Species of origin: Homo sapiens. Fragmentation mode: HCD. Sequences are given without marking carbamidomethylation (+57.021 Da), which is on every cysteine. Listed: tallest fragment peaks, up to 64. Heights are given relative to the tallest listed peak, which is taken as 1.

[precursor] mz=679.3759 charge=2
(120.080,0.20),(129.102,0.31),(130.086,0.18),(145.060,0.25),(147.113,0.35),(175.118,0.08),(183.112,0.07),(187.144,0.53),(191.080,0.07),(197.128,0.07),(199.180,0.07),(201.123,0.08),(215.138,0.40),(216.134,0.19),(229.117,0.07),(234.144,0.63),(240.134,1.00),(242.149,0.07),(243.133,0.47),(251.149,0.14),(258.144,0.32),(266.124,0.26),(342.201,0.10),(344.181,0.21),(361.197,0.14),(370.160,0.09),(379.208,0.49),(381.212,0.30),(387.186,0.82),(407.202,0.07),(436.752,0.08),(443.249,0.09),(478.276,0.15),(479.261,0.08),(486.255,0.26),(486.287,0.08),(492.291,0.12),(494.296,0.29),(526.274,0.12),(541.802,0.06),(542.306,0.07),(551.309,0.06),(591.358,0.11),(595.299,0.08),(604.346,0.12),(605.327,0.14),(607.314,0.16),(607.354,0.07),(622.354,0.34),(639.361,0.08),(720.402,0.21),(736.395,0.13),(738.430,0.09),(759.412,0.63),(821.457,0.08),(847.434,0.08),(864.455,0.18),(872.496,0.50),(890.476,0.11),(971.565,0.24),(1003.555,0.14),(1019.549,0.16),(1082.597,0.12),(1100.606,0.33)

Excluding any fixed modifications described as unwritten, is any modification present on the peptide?
Yes. Present: carbamylation on the N-terminus.

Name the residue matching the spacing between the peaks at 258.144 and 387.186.
The residue mass of glutamate (E) is 129.043, which matches the gap of 129.042.

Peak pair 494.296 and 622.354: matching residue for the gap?
A residue mass of 128.059, that of glutamine (Q), matches the observed gap of 128.058.

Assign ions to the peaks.
120.080 [imm. F] | 129.102 [y_1-H2O] | 130.086 [y_1-NH3] | 145.060 [b_1] | 147.113 [y_1] | 201.123 [int. EV-CO] | 215.138 [int. LE-CO] | 216.134 [y_2-H2O] | 229.117 [int. EV] | 234.144 [y_2] | 240.134 [b_2-H2O] | 242.149 [int. QI] | 243.133 [int. LE] | 251.149 [int. LH] | 258.144 [b_2] | 266.124 [int. HQ] | 342.201 [int. LEV] | 379.208 [int. LHQ] | 381.212 [y_3] | 387.186 [b_3] | 436.752 [y_7++] | 478.276 [int. VLHQ] | 479.261 [int. EVLH] | 486.255 [b_4] | 486.287 [y_8++] | 492.291 [int. LHQI] | 494.296 [y_4] | 526.274 [int. HQIF] | 541.802 [y_9-H2O++] | 542.306 [y_9-H2O++ 13C] | 604.346 [y_5-H2O] | 605.327 [y_5-NH3] | 607.354 [y_10++] | 622.354 [y_5] | 736.395 [b_6] | 759.412 [y_6] | 847.434 [b_7-NH3] | 864.455 [b_7] | 872.496 [y_7] | 971.565 [y_8] | 1082.597 [y_9-H2O] | 1100.606 [y_9]

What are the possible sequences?
1) (carb)-TLEVLHQIFSK	99%

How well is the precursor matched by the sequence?
The mass error is -2.1 ppm, as the calculated m/z is 679.3774.

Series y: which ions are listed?
y1, y2, y3, y4, y5, y6, y7, y8, y9 and y10.

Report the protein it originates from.
Polypyrimidine tract-binding protein 3 (PTBP3, O95758), residues 194 to 204.